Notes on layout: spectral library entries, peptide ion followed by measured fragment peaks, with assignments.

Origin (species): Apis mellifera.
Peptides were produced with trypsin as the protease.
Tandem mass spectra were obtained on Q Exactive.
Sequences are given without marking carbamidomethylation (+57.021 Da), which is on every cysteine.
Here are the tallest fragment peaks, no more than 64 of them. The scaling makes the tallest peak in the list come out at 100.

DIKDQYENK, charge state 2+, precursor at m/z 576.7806
110.072 7
129.102 100 y1-H2O
130.087 12 y1-NH3
136.076 10 imm. Y
141.102 4
147.113 13 y1
156.102 5
175.119 8
183.113 4
199.107 2
201.102 2
201.123 60 a2
209.091 7
226.118 19
227.101 1
232.141 2
242.187 2 internal-IK
243.145 2 y2-H2O
244.093 15 internal-DQ
244.129 16 y2-NH3
247.109 1
261.155 26 y2
285.009 2
292.129 2 internal-QY
293.113 4 internal-YE
337.150 5
355.070 5
355.160 9
357.212 2 b3
372.187 11 y3-H2O
390.197 5 y3
395.237 2
407.156 9 internal-DQY
408.141 2
454.217 10
472.239 6 b4
517.241 2
518.228 2
519.263 5 y8^2
535.248 5 y4-H2O
553.263 12 y4
567.768 2 p-H2O^2
583.268 2 b5-NH3
600.296 2 b5
646.279 2
647.269 5
663.309 6 y5-H2O
664.296 21 y5-NH3
681.323 13 y5
717.318 2
735.320 1
742.452 1
761.309 2
762.299 1
763.355 2 b6
778.327 8 y6-H2O
796.345 61 y6
839.416 2
906.435 2 y7-H2O
907.407 9 y7-NH3
924.440 68 y7
1086.536 5
1117.506 2
1152.548 10 p
Confidence: 99%

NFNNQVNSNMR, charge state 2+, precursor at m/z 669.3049
110.072 7
115.087 9
120.081 55 imm. F
129.102 75
130.065 9
130.087 32
133.043 28
136.076 95
147.113 52
155.082 9
158.092 8 y1-NH3
172.075 8
175.119 87 y1
178.053 27
186.088 8
200.761 10
200.793 100
200.812 12
204.135 10
217.098 14
218.061 8
226.082 10
226.119 38
226.157 9
234.123 63 a2
244.165 17
245.075 99
255.145 13
262.119 35 b2
274.189 13
293.168 9
306.160 12 y2
310.174 62
342.106 8
352.205 16
358.159 35
359.028 55
361.027 36
386.204 10
404.216 10
409.720 11
474.236 11
507.237 22 y4
515.249 23
545.407 12
590.833 11
604.253 19 y5-NH3
621.178 10
621.274 87 y5
621.348 79
638.294 10
651.315 24
717.320 56 b6
720.347 97 y6
721.340 15
749.326 13
751.348 17
848.401 51 y7
863.362 27
962.444 75 y8
998.485 29
1033.464 17
1059.463 17 y9-NH3
1076.482 100 y9
Confidence: 99%

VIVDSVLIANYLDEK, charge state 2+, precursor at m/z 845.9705
110.072 18
120.081 16
129.102 35 y1-H2O
130.086 12 y1-NH3
136.075 17 imm. Y
146.299 8
147.112 20 y1
147.892 8
159.092 14
185.165 100 a2
199.180 10
212.103 11
213.160 62 b2
268.163 12
270.456 9
284.124 15
328.190 10
391.183 11 y3
462.232 12 internal-IANY
514.288 18 b5
574.280 25
667.321 16 y5
852.410 66 y7
965.503 21 y8
1053.562 21
1078.569 30 y9
1107.100 18
Confidence: 99%